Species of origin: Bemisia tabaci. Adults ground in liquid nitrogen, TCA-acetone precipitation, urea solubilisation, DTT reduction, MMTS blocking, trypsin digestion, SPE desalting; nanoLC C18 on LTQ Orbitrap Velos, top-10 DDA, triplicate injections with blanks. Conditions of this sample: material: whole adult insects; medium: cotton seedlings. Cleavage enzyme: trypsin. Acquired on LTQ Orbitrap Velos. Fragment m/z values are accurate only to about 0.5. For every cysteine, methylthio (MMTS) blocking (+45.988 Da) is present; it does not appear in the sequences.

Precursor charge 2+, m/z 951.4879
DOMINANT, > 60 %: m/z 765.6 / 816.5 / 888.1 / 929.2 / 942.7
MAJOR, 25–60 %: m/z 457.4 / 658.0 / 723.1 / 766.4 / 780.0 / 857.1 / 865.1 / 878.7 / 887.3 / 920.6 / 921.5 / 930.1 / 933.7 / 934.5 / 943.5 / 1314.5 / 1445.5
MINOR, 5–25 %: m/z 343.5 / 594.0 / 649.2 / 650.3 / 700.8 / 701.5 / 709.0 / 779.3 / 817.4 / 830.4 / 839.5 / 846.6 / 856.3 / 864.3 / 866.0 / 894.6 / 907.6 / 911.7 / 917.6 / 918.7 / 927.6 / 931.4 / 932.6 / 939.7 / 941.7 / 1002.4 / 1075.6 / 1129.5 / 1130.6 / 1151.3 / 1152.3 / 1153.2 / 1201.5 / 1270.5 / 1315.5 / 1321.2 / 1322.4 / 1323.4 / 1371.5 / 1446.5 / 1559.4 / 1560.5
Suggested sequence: VSNMVLEDALEMLNPAR
Reliability: very likely
Modified residues: none | Molecular formula: C80H136N22O27S2 | Calculated monoisotopic mass: 1900.9387 Da | Error: +11.9 ppm | Bond coverage: 5 of 16 | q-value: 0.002 | Observed mass: 1900.961 Da
Peak annotations:
y4 457.4
y7 830.4
prec-H2O^2 942.7
y10 1129.5
b11 1201.5
b12-H2O 1314.5
y12 1371.5
b13 1445.5
b13+i 1446.5